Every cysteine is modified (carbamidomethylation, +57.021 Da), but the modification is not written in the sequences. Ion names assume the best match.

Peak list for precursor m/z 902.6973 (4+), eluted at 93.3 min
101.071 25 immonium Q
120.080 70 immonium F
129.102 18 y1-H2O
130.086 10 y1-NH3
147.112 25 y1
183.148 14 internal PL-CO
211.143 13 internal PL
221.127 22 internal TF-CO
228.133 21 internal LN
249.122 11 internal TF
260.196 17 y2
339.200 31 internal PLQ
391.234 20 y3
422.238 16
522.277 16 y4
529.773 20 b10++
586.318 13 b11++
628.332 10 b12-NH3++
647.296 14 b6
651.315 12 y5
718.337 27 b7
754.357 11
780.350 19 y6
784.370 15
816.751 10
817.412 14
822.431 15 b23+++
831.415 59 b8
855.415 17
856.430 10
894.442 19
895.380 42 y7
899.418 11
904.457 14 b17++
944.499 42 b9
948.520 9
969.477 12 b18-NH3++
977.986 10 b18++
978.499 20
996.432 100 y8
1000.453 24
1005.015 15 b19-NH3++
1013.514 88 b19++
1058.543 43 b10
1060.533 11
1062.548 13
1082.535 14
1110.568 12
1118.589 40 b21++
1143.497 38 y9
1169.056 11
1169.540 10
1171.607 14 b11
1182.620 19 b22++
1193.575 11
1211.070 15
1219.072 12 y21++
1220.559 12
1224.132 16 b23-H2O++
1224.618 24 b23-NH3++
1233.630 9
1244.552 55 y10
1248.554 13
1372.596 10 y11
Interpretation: KSSQSEALLNITNNGIHFAPLQTFTDEEMMIK (prob. 0.99)
Modifications: none; Chemical formula: C157H251N41O52S2; Error: -2.7 ppm; Share of listed intensity explained: 78%; Source protein: Short/branched chain specific acyl-CoA dehydrogenase, mitochondrial (ACADSB, P45954); Position in protein: 34-65; Protein's organism: Homo sapiens; Residues the ladder does not order: K1-E6, T12-H17, P20-L21

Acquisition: The specimen is from Homo sapiens. Sample conditions: extract: whole proteome; method: triplex SILAC (light/medium/heavy), basic reversed-phase fractionation, Q Exactive; silac mix: light lenalidomide 1 uM, medium lenalidomide 10 uM, heavy DMSO; fraction: 22. The spectra were recorded with HCD fragmentation.